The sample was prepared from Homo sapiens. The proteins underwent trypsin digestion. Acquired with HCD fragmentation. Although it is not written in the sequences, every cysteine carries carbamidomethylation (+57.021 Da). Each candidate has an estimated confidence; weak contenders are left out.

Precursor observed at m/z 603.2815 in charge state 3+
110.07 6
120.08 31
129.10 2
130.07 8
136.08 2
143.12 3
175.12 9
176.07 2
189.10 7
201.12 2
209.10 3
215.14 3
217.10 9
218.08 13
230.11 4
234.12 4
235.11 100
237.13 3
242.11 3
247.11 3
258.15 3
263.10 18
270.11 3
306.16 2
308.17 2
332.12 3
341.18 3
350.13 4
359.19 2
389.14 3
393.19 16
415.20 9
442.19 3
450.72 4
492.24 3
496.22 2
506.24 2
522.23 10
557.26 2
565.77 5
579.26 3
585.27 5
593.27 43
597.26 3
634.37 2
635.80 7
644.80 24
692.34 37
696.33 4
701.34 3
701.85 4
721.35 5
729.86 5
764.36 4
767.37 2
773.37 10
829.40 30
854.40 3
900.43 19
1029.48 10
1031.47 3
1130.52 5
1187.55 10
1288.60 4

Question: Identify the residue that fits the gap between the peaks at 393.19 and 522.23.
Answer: The gap is 129.04, which matches glutamate (E), residue mass 129.04.

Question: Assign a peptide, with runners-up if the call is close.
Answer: N(deam)FSGLTGTEAHVAESMR
ID confidence: 99%

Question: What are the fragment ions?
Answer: immonium H = 110.07, immonium F = 120.08, y1 = 175.12, AH internal = 209.10, LT internal = 215.14, a2 = 235.11, HV internal = 237.13, SGL internal = 258.15, b2 = 263.10, y2 = 306.16, AHV internal = 308.17, b3-18 = 332.12, b3 = 350.13, SGLT internal = 359.19, b4-18 = 389.14, y3 = 393.19, y7^2 = 415.20, y8^2 = 450.72, y9-18^2 = 506.24, y4 = 522.23, y10^2 = 565.77, y11-18^2 = 585.27, y5 = 593.27, y12-18^2 = 635.80, y12^2 = 644.80, y6 = 692.34, y14^2 = 729.86, y15-18^2 = 764.36, y15^2 = 773.37, y7 = 829.40, y8 = 900.43, y9 = 1029.48, y10 = 1130.52, y11 = 1187.55, y12 = 1288.60

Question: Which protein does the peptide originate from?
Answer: Suppressor of cytokine signaling 6 (SOCS6, O14544), residues 325 to 341.

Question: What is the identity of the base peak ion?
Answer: Assignment for m/z 235.11: a2, i.e. the first 2 residues (NF), charge 1+, minus CO.

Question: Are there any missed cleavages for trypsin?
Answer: Count: 0.